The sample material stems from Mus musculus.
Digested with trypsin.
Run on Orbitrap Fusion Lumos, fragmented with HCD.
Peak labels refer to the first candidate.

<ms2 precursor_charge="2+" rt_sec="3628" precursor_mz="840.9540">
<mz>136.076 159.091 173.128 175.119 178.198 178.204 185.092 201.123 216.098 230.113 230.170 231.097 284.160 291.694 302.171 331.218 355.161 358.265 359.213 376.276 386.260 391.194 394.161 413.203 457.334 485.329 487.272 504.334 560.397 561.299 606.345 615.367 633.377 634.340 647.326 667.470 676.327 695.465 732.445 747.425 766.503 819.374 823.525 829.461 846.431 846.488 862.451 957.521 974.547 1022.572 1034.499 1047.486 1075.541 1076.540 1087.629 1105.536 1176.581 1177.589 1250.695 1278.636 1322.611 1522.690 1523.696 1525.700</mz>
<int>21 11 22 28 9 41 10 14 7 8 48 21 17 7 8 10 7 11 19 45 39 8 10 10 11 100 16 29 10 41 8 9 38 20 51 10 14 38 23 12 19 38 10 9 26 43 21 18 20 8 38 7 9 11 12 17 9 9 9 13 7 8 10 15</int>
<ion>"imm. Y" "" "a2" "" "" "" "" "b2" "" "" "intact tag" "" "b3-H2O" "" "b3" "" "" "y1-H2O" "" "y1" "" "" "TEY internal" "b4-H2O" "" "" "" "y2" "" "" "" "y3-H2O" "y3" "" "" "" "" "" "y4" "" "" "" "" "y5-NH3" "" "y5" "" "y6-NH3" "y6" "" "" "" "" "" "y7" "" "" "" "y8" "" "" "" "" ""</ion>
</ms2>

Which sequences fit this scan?
SLTEYLQNVEQK(tmt) (prob. 0.99)

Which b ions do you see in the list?
b2 and b3.